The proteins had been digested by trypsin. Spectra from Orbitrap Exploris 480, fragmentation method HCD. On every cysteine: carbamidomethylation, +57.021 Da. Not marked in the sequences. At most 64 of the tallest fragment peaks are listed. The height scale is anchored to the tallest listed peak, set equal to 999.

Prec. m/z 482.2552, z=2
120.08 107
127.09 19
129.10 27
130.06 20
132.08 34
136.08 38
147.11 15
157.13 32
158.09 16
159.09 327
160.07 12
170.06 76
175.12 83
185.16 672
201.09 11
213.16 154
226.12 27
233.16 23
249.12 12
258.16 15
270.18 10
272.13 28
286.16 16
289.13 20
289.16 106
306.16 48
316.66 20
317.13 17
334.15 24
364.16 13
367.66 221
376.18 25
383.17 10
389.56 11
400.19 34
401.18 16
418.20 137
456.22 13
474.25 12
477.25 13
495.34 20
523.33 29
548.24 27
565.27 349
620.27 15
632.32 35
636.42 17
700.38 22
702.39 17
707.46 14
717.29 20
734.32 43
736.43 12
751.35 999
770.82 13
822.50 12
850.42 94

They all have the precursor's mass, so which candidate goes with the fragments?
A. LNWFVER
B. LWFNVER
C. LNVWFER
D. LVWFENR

D, peptide LVWFENR. Count the b and y ions that match: 2 for A, 2 for B, 2 for C and 8 for D.

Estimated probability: 0.99
Peak identities: 175.12: y1, 289.16: y2, 418.20: y3, 565.27: y4, 751.35: y5, 376.18: y5^2, 850.42: y6, 213.16: b2, 158.09: y1-NH3, 272.13: y2-NH3, 400.19: y3-H2O, 548.24: y4-NH3, 734.32: y5-NH3, 367.66: y5-NH3^2, 185.16: a2, 306.16: internal WF-CO, 334.15: internal WF, 120.08: immonium F, 159.09: immonium W